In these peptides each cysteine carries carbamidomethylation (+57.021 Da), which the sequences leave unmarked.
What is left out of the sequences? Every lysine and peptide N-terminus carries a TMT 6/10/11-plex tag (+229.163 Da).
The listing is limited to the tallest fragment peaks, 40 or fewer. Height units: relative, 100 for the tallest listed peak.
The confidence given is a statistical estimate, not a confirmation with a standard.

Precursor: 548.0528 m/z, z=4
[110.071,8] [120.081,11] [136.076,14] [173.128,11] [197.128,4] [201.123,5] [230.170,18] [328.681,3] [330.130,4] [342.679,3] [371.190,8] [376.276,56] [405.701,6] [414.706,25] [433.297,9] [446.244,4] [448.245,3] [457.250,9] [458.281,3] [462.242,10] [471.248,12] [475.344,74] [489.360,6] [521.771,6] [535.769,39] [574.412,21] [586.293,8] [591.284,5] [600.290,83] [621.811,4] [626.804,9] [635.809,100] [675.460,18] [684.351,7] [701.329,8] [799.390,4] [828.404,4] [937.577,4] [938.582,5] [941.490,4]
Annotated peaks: y1 376.276, y2 475.344, y3 574.412, y4 675.460, b2 446.244, b4 684.351, b4++ 342.679, b5++ 371.190, b6 828.404, b6++ 414.706, b7 941.490, b7++ 471.248, b8++ 535.769, b9++ 600.290, b10++ 635.809, b11++ 701.329, b6-H2O++ 405.701, b7-H2O++ 462.242, b9-H2O++ 591.284, b10-H2O++ 626.804, b13-H2O++ 799.390, internal SL-CO 173.128, internal SL 201.123, internal EEA 330.130, imm(H) 110.071, tag ion 230.170
Candidate: SETHGSLEEAMLTVVK, probability 99%
Error: +0.3 ppm; Cleavages seen: 13 of 15; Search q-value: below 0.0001; From protein: Annexin A8 (Anxa8, O35640); Location: 234-249; Residues whose order the peaks leave open: S1-E2, T3-H4

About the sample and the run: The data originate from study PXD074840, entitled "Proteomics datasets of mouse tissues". The origin of the sample is Mus musculus. The sample: strain: C57BL/6N; sex: male and female mixed in TMT set. Proteins were cut into peptides with trypsin. MS instrument: Orbitrap Exploris 240 | fragmentation: HCD.